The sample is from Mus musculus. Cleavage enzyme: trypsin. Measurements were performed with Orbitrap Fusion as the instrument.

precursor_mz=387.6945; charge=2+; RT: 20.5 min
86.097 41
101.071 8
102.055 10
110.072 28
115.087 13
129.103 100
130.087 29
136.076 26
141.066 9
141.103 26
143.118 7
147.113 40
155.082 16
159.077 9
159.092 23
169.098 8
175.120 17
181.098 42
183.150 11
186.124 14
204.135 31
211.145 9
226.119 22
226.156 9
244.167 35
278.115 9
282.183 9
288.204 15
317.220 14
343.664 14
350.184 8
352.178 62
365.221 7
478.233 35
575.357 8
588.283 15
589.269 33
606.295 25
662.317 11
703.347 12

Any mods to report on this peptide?
Yes, the following: carboxymethylation on C4.

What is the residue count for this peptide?
Peptide length = 7 residues.

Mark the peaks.
- y1 +K, 147.11
- y2 +G, 204.14
- y3 +L, 317.22
- y4 +C(+58.01), 478.23
- y5 +Q, 606.30
- y6 +P, 703.35
- y6 2+, 352.18
- b2 +AP, 169.10
- y1-H2O, 129.10
- y1-NH3, 130.09
- y2-H2O, 186.12
- y5-NH3, 589.27
- y6-NH3 2+, 343.66
- a2, 141.10
- int. PQ, 226.12
- imm(L/I), 86.10
- imm(Q), 101.07

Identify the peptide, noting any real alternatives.
APQC(+58.01)LGK
Match confidence: very strong